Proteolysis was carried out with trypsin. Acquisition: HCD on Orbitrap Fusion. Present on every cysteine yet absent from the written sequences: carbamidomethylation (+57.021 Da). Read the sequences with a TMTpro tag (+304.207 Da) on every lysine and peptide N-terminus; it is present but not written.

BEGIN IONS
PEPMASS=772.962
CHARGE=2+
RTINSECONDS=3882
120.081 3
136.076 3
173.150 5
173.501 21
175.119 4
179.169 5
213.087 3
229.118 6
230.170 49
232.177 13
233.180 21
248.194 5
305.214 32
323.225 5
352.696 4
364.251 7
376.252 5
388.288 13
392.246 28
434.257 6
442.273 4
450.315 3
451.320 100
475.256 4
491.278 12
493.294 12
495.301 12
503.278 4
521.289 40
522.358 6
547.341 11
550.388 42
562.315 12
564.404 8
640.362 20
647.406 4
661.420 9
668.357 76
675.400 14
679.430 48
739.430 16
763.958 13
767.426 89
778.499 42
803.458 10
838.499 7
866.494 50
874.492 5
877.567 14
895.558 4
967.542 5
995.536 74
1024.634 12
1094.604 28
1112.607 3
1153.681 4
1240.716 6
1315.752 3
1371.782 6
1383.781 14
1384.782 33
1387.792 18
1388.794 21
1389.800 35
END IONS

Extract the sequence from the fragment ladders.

At charge 2+, a precursor m/z of 772.962 gives a neutral mass of 1543.909 Da.

The y-ion series, read from the C-terminus, with a start of 19.018 (water plus a proton):
y1 451.320: +432.302 = K(+304.21)
y2 550.388: +99.068 = V
y3 679.430: +129.042 = E
y4 778.499: +99.069 = V
y5 877.567: +99.068 = V
y6 1024.634: +147.067 = F
y7 1153.681: +129.047 = E
Remainder from the last y ion to MH+: 391.24 = S with the terminal +304.21

b series, N-terminal end first, starting from the mass of a proton (1.007):
b1 392.246: +391.239 = S with the terminal +304.21
b2 521.289: +129.043 = E
b3 668.357: +147.068 = F
b4 767.426: +99.069 = V
b5 866.494: +99.068 = V
b6 995.536: +129.042 = E
b7 1094.604: +99.068 = V
Spacing between the final b ion and MH+ minus water: 432.30 = K(+304.21)

The peptide in the match is SEFVVEVK, at 1543.911 Da by calculation.

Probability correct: 0.99
Annotated peaks: 120.081 immonium F; 229.118 int. VE; 305.214 tag ion; 364.251 a_1+; 392.246 b_1+; 451.320 y_1+; 475.256 int. EFVV; 493.294 a_2+; 503.278 b_2-H2O+; 521.289 b_2+; 550.388 y_2+; 640.362 a_3+; 661.420 y_3-H2O+; 668.357 b_3+; 679.430 y_3+; 739.430 a_4+; 763.958 p-H2O++; 767.426 b_4+; 778.499 y_4+; 838.499 a_5+; 866.494 b_5+; 877.567 y_5+; 967.542 a_6+; 995.536 b_6+; 1024.634 y_6+; 1094.604 b_7+; 1153.681 y_7+